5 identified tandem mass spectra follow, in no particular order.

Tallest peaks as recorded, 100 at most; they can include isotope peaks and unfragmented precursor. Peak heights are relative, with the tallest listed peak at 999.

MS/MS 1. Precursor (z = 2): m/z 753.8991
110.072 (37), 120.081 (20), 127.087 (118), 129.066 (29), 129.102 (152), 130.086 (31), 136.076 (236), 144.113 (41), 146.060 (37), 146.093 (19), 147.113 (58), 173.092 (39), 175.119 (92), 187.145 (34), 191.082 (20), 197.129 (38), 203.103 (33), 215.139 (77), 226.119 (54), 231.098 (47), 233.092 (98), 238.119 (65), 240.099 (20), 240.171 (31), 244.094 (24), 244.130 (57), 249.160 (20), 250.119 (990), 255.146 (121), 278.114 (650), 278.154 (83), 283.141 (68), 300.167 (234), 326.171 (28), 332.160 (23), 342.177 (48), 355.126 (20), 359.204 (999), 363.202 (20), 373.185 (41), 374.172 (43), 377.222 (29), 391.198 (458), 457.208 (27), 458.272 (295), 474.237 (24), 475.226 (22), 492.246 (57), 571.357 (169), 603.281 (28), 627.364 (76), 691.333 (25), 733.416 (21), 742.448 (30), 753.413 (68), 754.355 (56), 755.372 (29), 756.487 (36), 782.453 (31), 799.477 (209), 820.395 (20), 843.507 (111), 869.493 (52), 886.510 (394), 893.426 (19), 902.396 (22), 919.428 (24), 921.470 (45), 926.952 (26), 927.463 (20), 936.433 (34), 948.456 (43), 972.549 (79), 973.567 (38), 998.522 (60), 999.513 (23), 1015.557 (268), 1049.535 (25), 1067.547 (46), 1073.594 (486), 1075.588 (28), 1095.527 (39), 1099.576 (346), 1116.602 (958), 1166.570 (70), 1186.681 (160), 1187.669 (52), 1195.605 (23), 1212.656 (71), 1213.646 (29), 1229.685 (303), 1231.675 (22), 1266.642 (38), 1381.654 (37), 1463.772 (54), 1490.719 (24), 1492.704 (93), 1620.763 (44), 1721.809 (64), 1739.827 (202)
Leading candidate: NYITESGK[+43.0058]IVPSR
Probability: 90%
Mods: carbamylation on K8 | Protein's organism: Enterobacter cloacae | Order taken from the database: N1-Y2, G7-K8, P11-S12
Ions assigned:
ion	m/z
y3	359.204
a2	250.119
y10	1116.602
b2	278.114
b3	391.198
y8	886.510
y10-NH3	1099.576
y11	1229.685
y4	458.272
y9	1015.557
immonium Y	136.076
y7	799.477
y5	571.357
y1	175.119
int. IT	215.139
y11-NH3	1212.656
y9-NH3	998.522
b4	492.246
y8-NH3	869.493
y3-NH3	342.177
int. TE	231.098
b3-NH3	374.172
b3-H2O	373.185
int. VP	197.129
int. IT-CO	187.145
int. TE-CO	203.103
y7-NH3	782.453
b5-H2O	603.281
b9	1049.535
b4-H2O	474.237
a3	363.202

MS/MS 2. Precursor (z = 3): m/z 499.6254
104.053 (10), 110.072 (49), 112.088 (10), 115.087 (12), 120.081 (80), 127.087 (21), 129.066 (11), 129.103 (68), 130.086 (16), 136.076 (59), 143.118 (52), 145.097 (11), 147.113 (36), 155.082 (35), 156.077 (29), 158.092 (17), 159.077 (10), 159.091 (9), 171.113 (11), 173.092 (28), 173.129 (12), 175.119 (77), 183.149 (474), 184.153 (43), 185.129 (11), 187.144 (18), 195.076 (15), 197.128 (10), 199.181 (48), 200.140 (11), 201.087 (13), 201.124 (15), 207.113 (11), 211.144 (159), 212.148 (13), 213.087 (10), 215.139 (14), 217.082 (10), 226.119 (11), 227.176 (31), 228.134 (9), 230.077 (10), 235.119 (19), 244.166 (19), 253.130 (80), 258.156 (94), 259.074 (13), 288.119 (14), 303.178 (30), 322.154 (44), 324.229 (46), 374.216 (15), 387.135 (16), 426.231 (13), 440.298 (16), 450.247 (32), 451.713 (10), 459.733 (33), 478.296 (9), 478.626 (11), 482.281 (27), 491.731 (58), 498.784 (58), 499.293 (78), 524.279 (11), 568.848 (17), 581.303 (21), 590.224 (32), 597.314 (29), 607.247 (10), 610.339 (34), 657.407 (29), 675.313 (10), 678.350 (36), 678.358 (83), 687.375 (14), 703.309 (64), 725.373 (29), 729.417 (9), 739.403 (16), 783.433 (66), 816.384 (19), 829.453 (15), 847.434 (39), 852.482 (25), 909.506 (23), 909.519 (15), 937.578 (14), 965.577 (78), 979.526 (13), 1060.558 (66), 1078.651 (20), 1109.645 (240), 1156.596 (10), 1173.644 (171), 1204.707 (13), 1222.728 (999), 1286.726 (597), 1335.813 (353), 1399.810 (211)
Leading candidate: PILIGRPSVIEM[+15.9949]R
Probability: 98%
Mods: oxidation on M12 | Order taken from the database: G5-R6, P7-E11
Ions assigned:
ion	m/z
y11-CH4SO	1222.728
y11	1286.726
a2	183.149
y12-CH4SO	1335.813
y10-CH4SO	1109.645
y12	1399.810
y10	1173.644
b2	211.144
y2-CH4SO	258.156
y1	175.119
y9	1060.558
y7-CH4SO	783.433
b3	324.229
y2	322.154
a2 M+1	184.153
y7	847.434
y1-NH3	158.092
int. LIGR	440.298
b2 M+1	212.148
parent-CH4SO³⁺ M+1	478.626
immonium R-NH3	112.088
immonium M	104.053
parent-CH4SO³⁺	478.296

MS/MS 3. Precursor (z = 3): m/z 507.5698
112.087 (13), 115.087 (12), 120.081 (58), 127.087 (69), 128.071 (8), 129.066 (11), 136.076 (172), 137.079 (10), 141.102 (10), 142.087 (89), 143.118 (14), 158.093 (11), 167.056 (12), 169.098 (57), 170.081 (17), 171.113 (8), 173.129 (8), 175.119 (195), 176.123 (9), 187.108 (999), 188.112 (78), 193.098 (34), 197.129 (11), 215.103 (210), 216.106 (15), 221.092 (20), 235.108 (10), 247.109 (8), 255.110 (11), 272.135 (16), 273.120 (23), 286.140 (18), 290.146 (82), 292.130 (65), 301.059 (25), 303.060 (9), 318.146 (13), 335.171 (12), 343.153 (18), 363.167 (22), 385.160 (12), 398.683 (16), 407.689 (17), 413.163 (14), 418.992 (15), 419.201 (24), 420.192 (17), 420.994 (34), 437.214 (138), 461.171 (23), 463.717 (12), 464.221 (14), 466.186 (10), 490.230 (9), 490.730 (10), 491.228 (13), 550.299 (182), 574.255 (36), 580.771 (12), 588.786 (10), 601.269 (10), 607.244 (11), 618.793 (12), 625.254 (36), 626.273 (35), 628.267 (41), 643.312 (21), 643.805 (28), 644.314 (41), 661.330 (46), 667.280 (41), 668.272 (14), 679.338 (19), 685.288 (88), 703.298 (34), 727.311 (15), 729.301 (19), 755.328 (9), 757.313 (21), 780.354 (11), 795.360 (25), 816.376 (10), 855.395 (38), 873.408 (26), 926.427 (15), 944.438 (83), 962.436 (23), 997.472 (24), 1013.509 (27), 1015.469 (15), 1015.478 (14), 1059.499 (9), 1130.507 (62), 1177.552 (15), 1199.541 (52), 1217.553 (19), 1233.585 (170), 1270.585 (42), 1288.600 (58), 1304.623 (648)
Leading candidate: DVAGYAAGLELFDR plus an aluminium ion in place of three protons (+23.958 Da), site not determined
Probability: 90%
Ions assigned:
ion	m/z
a2	187.108
b2	215.103
y1	175.119
y4	550.299
immonium Y	136.076
y3	437.214
y5-H2O	685.288
y8	944.438
y2	290.146
a2 M+1	188.112
int. AGY	292.130
y12-H2O	1288.600
immonium F	120.081
y7-H2O	855.395
y5	703.298
int. GY-CO	193.098
y7	873.408
y9-H2O	997.472
y3-H2O	419.201
y2-NH3	273.120
int. AGYA	363.167
int. GY	221.092
y11-H2O	1217.553
b3	286.140
y3-NH3	420.192
y2-H2O	272.135
b2 M+1	216.106
y8-H2O	926.427
int. VA-CO	143.118
y8-H2O²⁺ M+1	464.221
y9	1015.478
immonium R-NH3	112.087
y8-H2O²⁺	463.717
y10-H2O²⁺	580.771
int. AG	129.066
y1-NH3	158.093
immonium Y M+1	137.079
int. YA	235.108
y1 M+1	176.123
int. VA	171.113

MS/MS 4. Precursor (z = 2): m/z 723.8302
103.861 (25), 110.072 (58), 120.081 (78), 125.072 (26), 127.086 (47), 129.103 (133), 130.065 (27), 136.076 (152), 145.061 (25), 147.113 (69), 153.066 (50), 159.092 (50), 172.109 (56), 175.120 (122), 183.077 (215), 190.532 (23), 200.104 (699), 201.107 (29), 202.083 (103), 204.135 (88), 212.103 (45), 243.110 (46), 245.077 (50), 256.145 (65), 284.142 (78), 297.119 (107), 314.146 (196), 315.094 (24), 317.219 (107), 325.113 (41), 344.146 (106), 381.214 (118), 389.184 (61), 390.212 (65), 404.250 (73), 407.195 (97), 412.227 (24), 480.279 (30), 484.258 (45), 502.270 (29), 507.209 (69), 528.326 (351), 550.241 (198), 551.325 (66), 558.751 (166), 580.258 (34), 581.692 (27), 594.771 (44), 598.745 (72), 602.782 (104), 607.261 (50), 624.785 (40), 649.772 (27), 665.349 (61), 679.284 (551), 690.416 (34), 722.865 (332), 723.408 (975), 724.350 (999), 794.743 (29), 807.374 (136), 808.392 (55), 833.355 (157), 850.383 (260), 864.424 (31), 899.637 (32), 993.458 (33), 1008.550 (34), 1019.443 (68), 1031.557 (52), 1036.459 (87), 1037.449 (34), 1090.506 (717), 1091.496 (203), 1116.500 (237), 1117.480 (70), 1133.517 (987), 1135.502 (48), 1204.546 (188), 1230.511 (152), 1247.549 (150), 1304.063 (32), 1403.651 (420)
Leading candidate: AQNPWK[+43.0058]EC[+57.0215]NTR
Probability: 90%
Mods: carbamylation on K6 and carbamidomethylation on C8 | Order taken from the database: A1-Q2, N9-T10
Ions assigned:
ion	m/z
y8	1133.517
b2	200.104
y5	679.284
y6	850.383
y8-NH3	1116.500
b2-NH3	183.077
y4	550.241
b3	314.146
y8-NH3²⁺	558.751
y6-NH3	833.355
y9	1247.549
y1	175.120
b3-NH3	297.119
y7	1036.459
int. PW	284.142
y7-NH3	1019.443
int. PW-CO	256.145
y3	390.212
a2	172.109
immonium W	159.092
int. QN	243.110
int. NP	212.103
b5-NH3	580.258
b2 M+1	201.107

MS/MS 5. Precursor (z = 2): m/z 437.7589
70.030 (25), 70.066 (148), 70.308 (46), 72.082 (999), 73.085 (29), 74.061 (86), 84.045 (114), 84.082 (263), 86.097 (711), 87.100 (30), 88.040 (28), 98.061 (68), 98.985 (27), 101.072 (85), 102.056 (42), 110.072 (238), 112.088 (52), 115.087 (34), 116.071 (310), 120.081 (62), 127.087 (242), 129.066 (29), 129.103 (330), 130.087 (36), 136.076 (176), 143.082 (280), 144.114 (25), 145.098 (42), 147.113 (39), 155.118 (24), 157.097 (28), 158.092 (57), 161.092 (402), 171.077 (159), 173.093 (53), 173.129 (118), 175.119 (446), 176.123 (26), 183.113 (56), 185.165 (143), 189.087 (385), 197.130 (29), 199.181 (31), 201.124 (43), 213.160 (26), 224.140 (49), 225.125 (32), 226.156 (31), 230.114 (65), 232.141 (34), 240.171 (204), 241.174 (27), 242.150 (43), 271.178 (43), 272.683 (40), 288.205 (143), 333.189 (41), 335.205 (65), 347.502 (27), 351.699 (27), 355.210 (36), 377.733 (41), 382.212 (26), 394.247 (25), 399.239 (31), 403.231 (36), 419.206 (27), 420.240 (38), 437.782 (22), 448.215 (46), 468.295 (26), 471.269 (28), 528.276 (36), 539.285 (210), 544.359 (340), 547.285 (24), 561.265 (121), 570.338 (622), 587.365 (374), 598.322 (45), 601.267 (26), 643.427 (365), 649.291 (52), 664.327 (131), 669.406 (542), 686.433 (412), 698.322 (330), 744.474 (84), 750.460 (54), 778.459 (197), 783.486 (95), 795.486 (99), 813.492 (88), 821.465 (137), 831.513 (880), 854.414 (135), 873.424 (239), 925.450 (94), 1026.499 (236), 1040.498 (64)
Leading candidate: STVK[+43.0058]QLR
Probability: 90%
Mods: carbamylation on K4 | Order taken from the database: K4-Q5
Ions assigned:
ion	m/z
immonium V	72.082
immonium L/I	86.097
y4-NH3	570.338
y5-NH3	669.406
y1	175.119
y5	686.433
a2	161.092
b2	189.087
y4	587.365
b2-H2O	171.077
y2	288.205
immonium Q-NH3	84.045
immonium T	74.061
immonium Q	101.072
y5-NH3²⁺	335.205
y1-NH3	158.092
immonium R-NH3	112.088
y2-NH3	271.178
y3-NH3	399.239
immonium L/I M+1	87.100
immonium V M+1	73.085
y1 M+1	176.123
y6²⁺	394.247

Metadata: The sample originates from Enterobacter cloacae. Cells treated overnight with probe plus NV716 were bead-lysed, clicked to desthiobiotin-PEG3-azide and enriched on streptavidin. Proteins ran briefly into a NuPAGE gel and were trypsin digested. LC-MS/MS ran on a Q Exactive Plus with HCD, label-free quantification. The peptides come from proteins digested with trypsin. The mass spectrometer used for acquisition was Q Exactive Plus. Fragment peaks have been charge-reduced to 1+ wherever their charge could be determined.